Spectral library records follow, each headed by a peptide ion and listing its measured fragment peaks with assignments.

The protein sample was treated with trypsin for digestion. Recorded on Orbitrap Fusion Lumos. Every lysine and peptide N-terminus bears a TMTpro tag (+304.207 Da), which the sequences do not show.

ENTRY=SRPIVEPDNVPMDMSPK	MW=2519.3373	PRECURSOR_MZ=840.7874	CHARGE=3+
|m/z|INTENSITY [%]|Annotation|
|---|---|---|
|153.102|5||
|201.105|8|internal-PM-CO|
|226.818|38||
|226.834|5||
|229.100|5|internal-PM|
|230.170|9||
|274.690|6|y2 2+|
|305.214|6|intact tag|
|319.210|4||
|327.129|5|internal-PDN|
|344.127|25|internal-PMD|
|388.287|5||
|393.253|3||
|394.256|4||
|398.202|3||
|415.283|3||
|429.782|3||
|451.320|22|y1|
|475.167|4|internal-PMDM|
|479.803|3||
|486.204|3||
|493.801|20|b6 2+|
|546.277|3|y7-H2O 2+|
|547.365|3||
|548.373|100|y2|
|550.840|5||
|555.283|11|y7 2+|
|562.200|7|internal-PMDMS|
|599.841|51|b8 2+|
|635.405|29|y3|
|642.862|11||
|656.862|100|b9 2+|
|692.399|26||
|706.396|41|b10 2+|
|754.930|17|b11 2+|
|766.445|15|y4|
|808.929|6||
|877.957|17|b13 2+|
|881.473|20|y5|
|943.978|6||
|969.572|6|b6-NH3|
|978.488|3|b15-NH3 2+|
|986.600|11|b6|
|986.989|4|b15 2+|
|1012.511|7|y6|
|1044.554|3||
|1109.566|34|y7|
|1157.600|5||
|1183.113|6||
|1183.612|22||
|1198.674|20|b8|
|1228.669|3||
|1229.674|3||
|1257.672|3||
|1295.695|4|b9-NH3|
|1312.717|31|b9|
|1383.791|35|a10|
|1411.786|17|b10|
|1519.779|9||
|1523.792|9||
|1754.921|3|b13|
|1755.912|5|b13 13C|
|1972.977|4|b15|
|2211.098|4||
Certainty: 0.99

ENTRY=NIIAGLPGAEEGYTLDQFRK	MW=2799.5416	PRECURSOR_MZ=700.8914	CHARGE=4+
|m/z|INTENSITY [%]|Annotation|
|---|---|---|
|155.081|13|internal-PG|
|226.119|11|internal-PGA|
|226.819|27||
|226.834|3||
|230.170|5||
|239.095|4||
|299.061|2||
|305.214|4|intact tag|
|309.155|4||
|323.216|17||
|327.166|3||
|355.070|4||
|355.160|11|internal-PGAE|
|358.735|14||
|387.245|5||
|388.289|3||
|419.257|21|b1|
|441.778|16|y4 2+|
|451.319|9|y1|
|484.204|5|internal-PGAEE|
|499.291|3|y5 2+|
|504.346|7|a2|
|508.342|3||
|531.338|2||
|532.341|63|b2|
|555.832|5|y6 2+|
|606.356|11|y7 2+|
|633.330|5||
|639.000|18|y14 3+|
|639.334|33|y14 3+ 13C|
|645.425|31|b3|
|687.886|8|y8 2+|
|716.398|28|y9 2+|
|716.464|16|b4|
|773.484|100|b5|
|780.918|18|y10 2+|
|781.421|21|y10 2+ 13C|
|845.441|12|y11 2+|
|845.943|16|y11 2+ 13C|
|858.570|9|a6|
|880.955|12|y12 2+|
|882.548|5|y4|
|886.568|31|b6|
|900.471|4|y13-H2O 2+|
|909.470|30|y13 2+|
|949.497|5||
|957.996|60|y14 2+|
|997.576|3|y5|
|1033.446|4||
|1162.226|2||
|1211.700|5|y7|
|1276.676|3||
|1277.678|4||
|1405.712|2||
|1406.720|4||
|1431.804|2||
|1432.780|4||
|1662.823|5||
|1742.853|3||
|1753.851|2||
|1754.877|3||
|1758.879|3||
|1759.878|10||
|1760.873|16||
Certainty: 0.99

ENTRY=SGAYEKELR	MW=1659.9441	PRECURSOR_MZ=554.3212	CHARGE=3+
|m/z|INTENSITY [%]|Annotation|
|---|---|---|
|136.076|5|Imm-Y|
|175.119|11|y1|
|225.042|2||
|226.813|11||
|226.829|18||
|230.170|7||
|239.095|3||
|240.095|2||
|241.092|7||
|271.176|2|y2-NH3|
|288.203|21|y2|
|299.062|5||
|301.059|6||
|305.215|6|intact tag|
|355.069|9||
|357.066|14||
|359.027|2||
|388.288|5||
|392.245|3|b1|
|404.286|2||
|417.246|2|y3|
|425.278|5|y4 2+|
|451.320|3||
|477.106|2||
|492.309|3|a3|
|520.307|9|b3|
|562.351|3||
|622.861|6|b6 2+|
|635.360|3|y8 2+|
|640.397|2||
|673.387|5||
|678.877|3||
|683.369|6|b4|
|687.384|19|b7 2+|
|694.428|3||
|695.430|3||
|716.395|11||
|744.910|11||
|750.414|25||
|752.413|21||
|753.418|88||
|753.919|100||
|767.916|6||
|812.409|4|b5|
|829.436|4||
|951.545|2||
|1069.695|9||
|1090.589|2||
|1156.000|2||
|1162.342|2||
|1196.621|2||
|1218.634|2||
|1219.635|6||
|1267.651|2||
|1276.667|4||
|1277.670|5||
|1334.683|10||
|1338.674|12||
|1346.699|12||
|1350.710|43||
|1352.714|49||
|1378.699|7||
|1380.703|13||
Certainty: 0.99

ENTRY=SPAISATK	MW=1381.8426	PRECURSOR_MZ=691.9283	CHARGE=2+
|m/z|INTENSITY [%]|Annotation|
|---|---|---|
|226.818|11||
|226.833|2||
|230.170|26||
|248.193|2||
|282.181|3|internal-PAI|
|305.214|20|intact tag|
|362.235|2||
|364.251|19|a1|
|369.212|2|internal-PAIS|
|374.235|4||
|388.288|6||
|391.242|2||
|392.246|100|b1|
|422.240|2||
|427.300|3||
|440.250|2|internal-PAISA|
|451.320|28|y1|
|489.301|2|b2|
|496.308|2|y7 2+|
|523.286|2||
|532.341|8|a3|
|534.356|2|y2-H2O|
|541.295|2|internal-PAISAT|
|552.367|29|y2|
|553.311|2||
|555.317|3||
|560.336|36|b3|
|623.404|25|y3|
|645.424|12|a4|
|649.421|3||
|669.917|3||
|673.420|39|b4|
|676.922|3||
|682.923|10|precursor-H2O 2+|
|710.436|62|y4|
|742.440|3|b5-H2O|
|760.452|19|b5|
|762.442|4||
|813.479|6|b6-H2O|
|823.521|20|y5|
|830.477|3||
|831.489|14|b6|
|834.485|8||
|836.492|8||
|894.556|7|y6|
|923.522|2||
|932.537|13|b7|
|949.556|2||
|950.548|4||
|973.602|6|y7-H2O|
|991.610|86|y7|
|997.570|2||
|998.570|2||
|1078.640|13||
|1135.670|2||
|1153.687|15||
|1191.707|2||
|1197.709|3||
|1207.721|5||
|1209.719|7||
|1220.724|5||
|1221.717|24||
|1225.723|71||
|1227.729|81||
Certainty: 0.99